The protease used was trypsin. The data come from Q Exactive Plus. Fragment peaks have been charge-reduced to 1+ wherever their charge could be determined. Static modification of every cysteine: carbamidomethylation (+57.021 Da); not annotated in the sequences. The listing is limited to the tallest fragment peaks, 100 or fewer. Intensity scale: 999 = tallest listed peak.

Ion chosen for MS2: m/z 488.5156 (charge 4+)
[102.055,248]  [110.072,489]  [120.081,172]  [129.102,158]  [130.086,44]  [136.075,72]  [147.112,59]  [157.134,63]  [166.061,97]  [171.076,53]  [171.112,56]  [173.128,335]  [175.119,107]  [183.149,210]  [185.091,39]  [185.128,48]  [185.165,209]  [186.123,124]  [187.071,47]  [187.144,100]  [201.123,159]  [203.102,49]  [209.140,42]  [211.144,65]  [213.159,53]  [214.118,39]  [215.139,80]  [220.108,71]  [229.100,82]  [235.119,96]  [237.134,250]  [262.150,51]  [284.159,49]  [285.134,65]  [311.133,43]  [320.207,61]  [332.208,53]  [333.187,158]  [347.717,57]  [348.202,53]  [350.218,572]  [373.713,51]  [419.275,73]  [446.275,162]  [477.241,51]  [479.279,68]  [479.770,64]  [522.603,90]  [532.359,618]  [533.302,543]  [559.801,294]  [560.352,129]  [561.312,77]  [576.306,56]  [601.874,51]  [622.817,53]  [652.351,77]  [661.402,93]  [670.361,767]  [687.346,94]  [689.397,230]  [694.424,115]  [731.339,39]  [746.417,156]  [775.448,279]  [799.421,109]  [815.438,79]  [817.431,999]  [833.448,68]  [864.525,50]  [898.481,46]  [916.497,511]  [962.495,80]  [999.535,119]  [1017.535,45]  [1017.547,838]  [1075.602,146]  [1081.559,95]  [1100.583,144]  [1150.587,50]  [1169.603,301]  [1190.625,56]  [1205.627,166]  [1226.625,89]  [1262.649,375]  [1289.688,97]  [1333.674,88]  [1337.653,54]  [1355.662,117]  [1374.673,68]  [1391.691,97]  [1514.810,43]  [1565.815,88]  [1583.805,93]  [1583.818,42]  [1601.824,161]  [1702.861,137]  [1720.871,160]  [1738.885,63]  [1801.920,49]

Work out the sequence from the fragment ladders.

The precursor ion at m/z 488.5156 carries charge 4+, so its neutral mass is 1950.033 Da.

y-ion series, C-terminus onward, starting at 19.018 (water plus a proton):
y1 175.119: +156.101 = R
y2 262.150: +87.031 = S
y3 333.187: +71.037 = A
y4 446.275: +113.088 = L/I
y5 533.302: +87.027 = S
y6 670.361: +137.059 = H
y7 817.431: +147.070 = F
y8 916.497: +99.066 = V
y9 1017.547: +101.050 = T
y11 1205.627: +188.080 = a gap that fits G + M, or S + T (order open)
y12 1262.649: +57.022 = G
y13 1391.691: +129.042 = E
y15 1601.824: +210.133 = a gap that fits L/I + P (order open)
y16 1738.885: +137.061 = H
What remains between the final y ion and the whole peptide (MH+)? 212.16 = a gap that fits L/I + V (order open)

Stepping through the b ions from the N-terminus, beginning from a proton (1.007):
b2 213.159: +212.152 = a gap that fits L/I + V (order open)
b3 350.218: +137.059 = H
b5 560.352: +210.134 = a gap that fits L/I + P (order open)
b6 689.397: +129.045 = E
b7 746.417: +57.020 = G
b8 833.448: +87.031 = S

The complement of y 1017.547 lies 101.05 from b 833.448: T

So far the sequence reads [212.152 Da]H[210.134 Da]EGSTTVFHSLASR, with masses in place of the unread parts. I and L are not distinguished.

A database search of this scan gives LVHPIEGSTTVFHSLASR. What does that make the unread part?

The gap of 212.152 is LV, calculated 212.152.
The gap of 210.134 is PI, calculated 210.137.
Whole peptide: calculated 1950.032 Da, measured 1950.033.

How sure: 99%
Marked peaks:
immonium E: 102.055
immonium H: 110.072
immonium F: 120.081
int LA-28: 157.134
int TV-28: 173.128
y1: 175.119
int PI-28: 183.149
int TT-18: 185.091
int LA: 185.128
a2: 185.165
int EG: 187.071
int TV: 201.123
int TT: 203.102
int VH-28: 209.140
int PI: 211.144
b2: 213.159
int HP: 235.119
int VH: 237.134
y2: 262.150
int FH: 285.134
b3-18: 332.208
y3: 333.187
int HPI: 348.202
b3: 350.218
b7^2: 373.713
y4: 446.275
int HPIE: 477.241
a5: 532.359
y5: 533.302
y10^2: 559.801
b5: 560.352
y12-18^2: 622.817
y6-18: 652.351
a6: 661.402
y6: 670.361
y13-18^2: 687.346
b6: 689.397
b7: 746.417
y7-18: 799.421
b8-18: 815.438
y7: 817.431
b8: 833.448
y8-18: 898.481
y8: 916.497
y9-18: 999.535
b10-18: 1017.535
y9: 1017.547
y10-18: 1100.583
y11: 1205.627
y12: 1262.649
y13-17: 1374.673
y13: 1391.691
y15-18: 1583.818
y15: 1601.824
y16-18: 1720.871
y16: 1738.885